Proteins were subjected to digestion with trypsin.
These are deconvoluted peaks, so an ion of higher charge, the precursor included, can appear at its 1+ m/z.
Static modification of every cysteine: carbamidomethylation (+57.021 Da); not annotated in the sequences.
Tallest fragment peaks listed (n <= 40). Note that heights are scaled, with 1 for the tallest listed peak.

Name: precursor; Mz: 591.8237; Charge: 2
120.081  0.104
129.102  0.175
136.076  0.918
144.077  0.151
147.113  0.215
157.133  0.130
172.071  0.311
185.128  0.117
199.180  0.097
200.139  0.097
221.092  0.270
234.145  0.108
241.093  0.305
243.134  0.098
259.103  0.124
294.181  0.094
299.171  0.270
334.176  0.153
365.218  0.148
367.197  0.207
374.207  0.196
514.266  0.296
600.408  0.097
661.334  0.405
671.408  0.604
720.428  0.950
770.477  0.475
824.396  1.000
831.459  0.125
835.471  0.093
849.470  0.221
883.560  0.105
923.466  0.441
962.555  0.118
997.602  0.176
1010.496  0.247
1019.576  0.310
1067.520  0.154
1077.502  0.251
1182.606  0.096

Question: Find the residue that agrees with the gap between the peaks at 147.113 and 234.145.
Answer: Between the peaks lies a gap of 87.032, matching serine (S), for which the residue mass is 87.032.

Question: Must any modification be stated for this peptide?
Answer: The answer is no.

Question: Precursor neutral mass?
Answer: (m/z − 1.00728) × 2 = 1181.633 Da.

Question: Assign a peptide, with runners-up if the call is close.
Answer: YGLEPYLISK (0.99)

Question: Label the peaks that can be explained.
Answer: {"129.102": "y1-H2O", "136.076": "imm(Y)", "147.113": "y1", "221.092": "b2", "234.145": "y2", "334.176": "b3", "374.207": "int(PYL)", "720.428": "y6", "831.459": "y7-H2O", "849.470": "y7", "962.555": "y8", "1019.576": "y9"}

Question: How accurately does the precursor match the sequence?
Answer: Error -0.3 ppm vs. calculated m/z 591.8239.